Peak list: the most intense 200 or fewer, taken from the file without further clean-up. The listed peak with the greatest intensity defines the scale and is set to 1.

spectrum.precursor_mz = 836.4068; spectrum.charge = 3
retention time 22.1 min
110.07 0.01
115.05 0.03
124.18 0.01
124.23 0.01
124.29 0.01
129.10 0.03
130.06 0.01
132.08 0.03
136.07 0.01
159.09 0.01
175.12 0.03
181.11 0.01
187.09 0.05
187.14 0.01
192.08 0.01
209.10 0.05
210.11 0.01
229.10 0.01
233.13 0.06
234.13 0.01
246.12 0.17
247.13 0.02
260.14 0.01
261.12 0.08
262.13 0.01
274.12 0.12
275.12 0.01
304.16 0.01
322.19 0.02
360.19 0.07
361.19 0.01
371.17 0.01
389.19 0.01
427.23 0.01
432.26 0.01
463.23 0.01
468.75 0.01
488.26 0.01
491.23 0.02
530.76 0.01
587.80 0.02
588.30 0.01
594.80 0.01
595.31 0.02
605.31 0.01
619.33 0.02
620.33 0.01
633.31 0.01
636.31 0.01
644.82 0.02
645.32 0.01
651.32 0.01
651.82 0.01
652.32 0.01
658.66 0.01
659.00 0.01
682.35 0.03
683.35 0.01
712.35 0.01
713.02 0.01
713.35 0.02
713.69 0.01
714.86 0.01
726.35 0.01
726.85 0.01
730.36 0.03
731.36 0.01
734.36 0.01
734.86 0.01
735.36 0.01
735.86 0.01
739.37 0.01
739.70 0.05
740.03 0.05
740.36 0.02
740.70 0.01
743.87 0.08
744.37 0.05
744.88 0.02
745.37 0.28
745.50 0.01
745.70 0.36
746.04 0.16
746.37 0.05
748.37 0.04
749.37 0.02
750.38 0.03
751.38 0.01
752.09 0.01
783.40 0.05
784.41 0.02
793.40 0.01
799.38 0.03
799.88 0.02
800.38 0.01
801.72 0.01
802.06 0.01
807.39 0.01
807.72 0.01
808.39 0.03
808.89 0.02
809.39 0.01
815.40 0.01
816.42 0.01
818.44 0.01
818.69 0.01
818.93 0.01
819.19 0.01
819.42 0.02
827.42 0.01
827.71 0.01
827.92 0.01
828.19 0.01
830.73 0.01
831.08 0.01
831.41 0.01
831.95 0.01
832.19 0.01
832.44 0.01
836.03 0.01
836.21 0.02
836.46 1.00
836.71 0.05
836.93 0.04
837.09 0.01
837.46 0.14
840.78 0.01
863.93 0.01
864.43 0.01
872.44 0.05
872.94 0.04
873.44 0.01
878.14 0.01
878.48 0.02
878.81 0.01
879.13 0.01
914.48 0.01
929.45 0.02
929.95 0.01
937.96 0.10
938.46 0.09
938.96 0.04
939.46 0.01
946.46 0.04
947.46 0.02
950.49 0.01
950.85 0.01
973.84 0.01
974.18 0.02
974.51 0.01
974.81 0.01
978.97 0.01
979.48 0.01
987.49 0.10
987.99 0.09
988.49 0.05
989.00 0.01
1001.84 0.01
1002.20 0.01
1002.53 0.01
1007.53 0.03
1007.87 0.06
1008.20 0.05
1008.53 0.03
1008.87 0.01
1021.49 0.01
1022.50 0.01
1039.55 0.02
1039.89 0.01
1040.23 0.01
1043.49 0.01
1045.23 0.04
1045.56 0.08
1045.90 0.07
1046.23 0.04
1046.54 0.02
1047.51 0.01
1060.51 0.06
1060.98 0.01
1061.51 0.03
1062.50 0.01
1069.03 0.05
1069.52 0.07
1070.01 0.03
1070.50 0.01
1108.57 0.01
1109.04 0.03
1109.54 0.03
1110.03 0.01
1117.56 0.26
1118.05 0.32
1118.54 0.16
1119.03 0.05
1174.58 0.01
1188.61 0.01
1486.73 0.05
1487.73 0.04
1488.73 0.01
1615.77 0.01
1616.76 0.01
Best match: SWPYVMKEPSNKNYTSYKER, near certain, 99%
Formula: C113H167N29O34S
Theoretical neutral mass: 2506.1951 Da
Mass error: +1.4 ppm
Matched intensity: 56%
Cleavages seen: 16 of 19
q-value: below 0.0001
Precursor neutral mass: 2506.199 Da
Residues the ladder does not order: S1-W2, P9-N11
Matched peaks: {"136.07": "Y immonium", "159.09": "W immonium", "175.12": "y1", "233.13": "int(PY-CO)", "234.13": "int(PY-CO) 13C", "246.12": "a2", "247.13": "a2 13C", "260.14": "int(MK)", "261.12": "int(PY)", "262.13": "int(PY) 13C", "274.12": "b2", "275.12": "b2 13C", "304.16": "y2", "360.19": "int(PYV)", "361.19": "int(PYV) 13C", "371.17": "b3", "389.19": "int(MKE)", "432.26": "y3", "488.26": "int(VMKE)", "491.23": "int(PYVM)", "530.76": "y8²⁺", "594.80": "y9²⁺", "595.31": "y4", "605.31": "a5", "619.33": "int(PYVMK)", "620.33": "int(PYVMK) 13C", "633.31": "b5", "682.35": "y5", "683.35": "y5 13C", "713.02": "y17³⁺", "713.35": "y17³⁺ 13C", "713.69": "y17³⁺ 13C2", "735.36": "y12-NH3²⁺", "735.86": "y12-NH3²⁺ 13C", "743.87": "y12²⁺", "744.37": "y12²⁺ 13C", "745.37": "y18³⁺", "745.70": "y18³⁺ 13C", "746.04": "y18³⁺ 13C2", "746.37": "y18³⁺ 13C3", "748.37": "int(PYVMKE)", "749.37": "int(PYVMKE) 13C", "783.40": "y6", "784.41": "y6 13C", "799.38": "y13-H2O²⁺", "799.88": "y13-H2O²⁺ 13C", "800.38": "y13-H2O²⁺ 13C2", "808.39": "y13²⁺", "808.89": "y13²⁺ 13C", "809.39": "y13²⁺ 13C2", "830.73": "p-NH3³⁺", "863.93": "y14-NH3²⁺", "864.43": "y14-NH3²⁺ 13C", "872.44": "y14²⁺", "872.94": "y14²⁺ 13C", "873.44": "y14²⁺ 13C2", "937.96": "y15²⁺", "938.46": "y15²⁺ 13C", "938.96": "y15²⁺ 13C2", "939.46": "y15²⁺ 13C3", "946.46": "y7", "947.46": "y7 13C", "978.97": "y16-NH3²⁺", "979.48": "y16-NH3²⁺ 13C", "987.49": "y16²⁺", "987.99": "y16²⁺ 13C", "988.49": "y16²⁺ 13C2", "989.00": "y16²⁺ 13C3", "1021.49": "b8", "1022.50": "b8 13C", "1060.51": "y8", "1061.51": "y8 13C", "1069.03": "y17²⁺", "1109.04": "y18-NH3²⁺", "1109.54": "y18-NH3²⁺ 13C", "1110.03": "y18-NH3²⁺ 13C2", "1117.56": "y18²⁺", "1118.05": "y18²⁺ 13C", "1118.54": "y18²⁺ 13C2", "1188.61": "y9", "1486.73": "y12", "1487.73": "y12 13C", "1488.73": "y12 13C2", "1615.77": "y13"}

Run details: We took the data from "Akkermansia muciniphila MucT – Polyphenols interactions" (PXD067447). The sample was taken from Akkermansia muciniphila ATCC BAA-835. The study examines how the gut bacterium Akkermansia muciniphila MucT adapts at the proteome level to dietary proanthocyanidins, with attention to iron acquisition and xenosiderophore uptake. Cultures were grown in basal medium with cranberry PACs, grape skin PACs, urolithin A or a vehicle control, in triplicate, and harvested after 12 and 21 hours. Experimental condition: strain: MucT (ATCC BAA-835); material: cells; medium: basal medium; treatment: vehicle control; time: 21 h. Digestion enzyme: trypsin. Note that the data were acquired on Orbitrap Exploris 480 with HCD fragmentation.